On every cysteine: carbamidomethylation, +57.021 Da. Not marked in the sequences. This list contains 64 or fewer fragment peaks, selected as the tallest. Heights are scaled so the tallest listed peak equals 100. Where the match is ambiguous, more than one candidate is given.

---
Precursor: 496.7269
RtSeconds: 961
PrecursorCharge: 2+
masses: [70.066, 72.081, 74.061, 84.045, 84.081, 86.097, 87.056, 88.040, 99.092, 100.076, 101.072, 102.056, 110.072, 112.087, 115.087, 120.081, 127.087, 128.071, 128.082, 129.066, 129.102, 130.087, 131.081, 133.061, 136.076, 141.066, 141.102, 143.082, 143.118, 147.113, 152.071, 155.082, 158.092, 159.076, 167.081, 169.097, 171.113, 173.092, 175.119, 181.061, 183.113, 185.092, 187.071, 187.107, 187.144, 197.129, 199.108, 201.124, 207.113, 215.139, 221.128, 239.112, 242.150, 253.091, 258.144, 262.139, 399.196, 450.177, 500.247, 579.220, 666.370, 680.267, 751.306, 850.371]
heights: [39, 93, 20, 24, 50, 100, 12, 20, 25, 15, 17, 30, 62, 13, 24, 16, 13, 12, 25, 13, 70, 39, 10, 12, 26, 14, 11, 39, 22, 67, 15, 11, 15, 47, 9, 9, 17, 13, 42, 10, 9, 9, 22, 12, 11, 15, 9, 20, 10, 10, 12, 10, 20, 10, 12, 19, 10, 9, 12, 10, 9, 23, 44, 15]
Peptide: AAVATEN(+0.98)CR
Match confidence: 98%
Molecular formula: C38H65N13O16S
Error: -0.0 ppm
Residues the ladder does not order: N7-C8
Annotated peaks: 175.119 (y1); 450.177 (y3); 579.220 (y4); 680.267 (y5); 751.306 (y6); 850.371 (y7); 143.082 (b2); 242.150 (b3); 158.092 (y1-NH3); 115.087 (a2); 72.081 (Imm-V); 74.061 (Imm-T); 84.045 (Imm-E-H2O); 102.056 (Imm-E); 112.087 (Imm-R-NH3)

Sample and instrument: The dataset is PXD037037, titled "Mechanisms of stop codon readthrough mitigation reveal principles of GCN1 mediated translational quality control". Species in the dataset: Caenorhabditis elegans and Homo sapiens. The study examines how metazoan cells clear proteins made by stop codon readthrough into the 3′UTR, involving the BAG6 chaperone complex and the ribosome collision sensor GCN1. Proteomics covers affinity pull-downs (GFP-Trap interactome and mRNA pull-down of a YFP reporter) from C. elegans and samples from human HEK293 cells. The proteins had been digested by trypsin. Acquisition details: instrument Q Exactive HF, fragmentation HCD.